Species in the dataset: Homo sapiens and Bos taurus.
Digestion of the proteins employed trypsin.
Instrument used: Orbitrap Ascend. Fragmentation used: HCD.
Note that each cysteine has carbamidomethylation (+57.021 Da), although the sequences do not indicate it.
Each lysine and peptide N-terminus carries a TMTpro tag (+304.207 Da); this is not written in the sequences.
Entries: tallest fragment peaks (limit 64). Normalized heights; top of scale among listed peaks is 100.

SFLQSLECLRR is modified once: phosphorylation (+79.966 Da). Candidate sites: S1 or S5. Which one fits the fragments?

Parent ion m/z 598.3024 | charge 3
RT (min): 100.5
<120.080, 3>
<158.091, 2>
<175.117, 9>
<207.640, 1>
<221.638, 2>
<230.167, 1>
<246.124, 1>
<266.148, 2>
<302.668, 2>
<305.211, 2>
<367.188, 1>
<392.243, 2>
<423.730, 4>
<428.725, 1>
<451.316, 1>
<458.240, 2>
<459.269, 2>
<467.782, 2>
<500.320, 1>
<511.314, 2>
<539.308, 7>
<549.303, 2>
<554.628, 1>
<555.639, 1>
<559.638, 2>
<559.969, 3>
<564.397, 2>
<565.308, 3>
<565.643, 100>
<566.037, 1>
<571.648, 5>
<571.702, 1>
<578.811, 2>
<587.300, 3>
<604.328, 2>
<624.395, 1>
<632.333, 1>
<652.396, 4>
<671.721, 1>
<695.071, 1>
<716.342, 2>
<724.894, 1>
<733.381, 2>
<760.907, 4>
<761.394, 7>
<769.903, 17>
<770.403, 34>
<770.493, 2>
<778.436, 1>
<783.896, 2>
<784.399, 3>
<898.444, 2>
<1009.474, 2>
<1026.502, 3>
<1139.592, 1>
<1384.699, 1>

When tested against b1 at 392.243, b2 at 539.308 and b3 at 652.396, the placement at S5 holds and the placement at S1 does not. S5 carries the modification: SFLQS[Phospho]LECLRR.

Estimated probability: 0.99
Annotated peaks: 175.117 y1, 604.328 y4, 302.668 y4²⁺, 367.188 y5²⁺, 423.730 y6²⁺, 392.243 b1, 539.308 b2, 652.396 b3, 158.091 y1-NH3, 587.300 y4-NH3, 716.342 y5-NH3, 458.240 y7-H3PO4²⁺, 578.811 y9-H3PO4²⁺, 760.907 b10-H3PO4²⁺, 511.314 a2, 624.395 a3, 565.643 prec-H3PO4³⁺, 120.080 imm(F), 305.211 intact tag